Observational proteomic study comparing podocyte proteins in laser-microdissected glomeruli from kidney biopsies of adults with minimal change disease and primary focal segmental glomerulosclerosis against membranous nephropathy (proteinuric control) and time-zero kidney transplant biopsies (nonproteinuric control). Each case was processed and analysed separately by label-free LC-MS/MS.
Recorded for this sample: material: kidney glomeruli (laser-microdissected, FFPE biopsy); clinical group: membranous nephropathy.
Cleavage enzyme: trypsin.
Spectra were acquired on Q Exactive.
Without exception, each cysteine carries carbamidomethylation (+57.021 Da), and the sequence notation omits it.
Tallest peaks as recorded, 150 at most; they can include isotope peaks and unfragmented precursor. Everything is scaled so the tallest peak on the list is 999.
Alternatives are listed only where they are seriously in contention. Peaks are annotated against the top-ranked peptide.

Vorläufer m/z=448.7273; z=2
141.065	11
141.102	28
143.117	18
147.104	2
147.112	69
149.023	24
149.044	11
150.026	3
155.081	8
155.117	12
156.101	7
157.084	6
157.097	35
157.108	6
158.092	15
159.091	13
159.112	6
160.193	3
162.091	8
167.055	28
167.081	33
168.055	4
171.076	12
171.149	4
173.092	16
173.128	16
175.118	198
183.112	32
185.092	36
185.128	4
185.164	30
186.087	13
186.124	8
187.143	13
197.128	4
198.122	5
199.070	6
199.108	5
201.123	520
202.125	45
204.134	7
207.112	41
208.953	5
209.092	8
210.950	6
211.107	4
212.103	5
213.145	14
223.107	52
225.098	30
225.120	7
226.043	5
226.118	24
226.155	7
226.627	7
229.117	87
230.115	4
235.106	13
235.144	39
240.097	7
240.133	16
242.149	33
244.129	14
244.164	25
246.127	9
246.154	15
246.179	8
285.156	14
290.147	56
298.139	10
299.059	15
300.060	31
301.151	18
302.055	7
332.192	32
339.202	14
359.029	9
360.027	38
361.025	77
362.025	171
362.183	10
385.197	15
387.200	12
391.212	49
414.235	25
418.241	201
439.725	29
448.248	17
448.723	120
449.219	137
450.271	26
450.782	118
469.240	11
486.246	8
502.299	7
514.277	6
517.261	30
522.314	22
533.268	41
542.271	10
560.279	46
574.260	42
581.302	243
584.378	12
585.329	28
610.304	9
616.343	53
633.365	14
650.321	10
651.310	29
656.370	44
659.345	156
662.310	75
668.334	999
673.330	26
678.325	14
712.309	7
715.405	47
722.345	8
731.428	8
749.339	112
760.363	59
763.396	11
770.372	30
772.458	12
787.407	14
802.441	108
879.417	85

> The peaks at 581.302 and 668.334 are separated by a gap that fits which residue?
Spacing 87.032 -> serine (S), residue mass 87.032.

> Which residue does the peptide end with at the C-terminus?
R = arginine.

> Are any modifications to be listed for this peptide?
Modifications to report: none.

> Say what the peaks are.
175.118 [y1 +R], 290.147 [y2 +D], 418.241 [y3 +K], 581.302 [y4 +Y], 668.334 [y5 +S], 391.212 [y6++ +L], 229.117 [b2 +DL], 157.108 [y1-H2O], 158.092 [y1-NH3], 650.321 [y5-H2O], 651.310 [y5-NH3], 211.107 [b2-H2O], 298.139 [b3-H2O], 201.123 [a2], 439.725 [precursor-H2O++], 448.723 [precursor++], 244.129 [internal KD], 202.125 [a2 iso1]

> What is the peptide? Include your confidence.
DLSYKDR
Certainty: very strong

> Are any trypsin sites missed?
1 in total, after K5.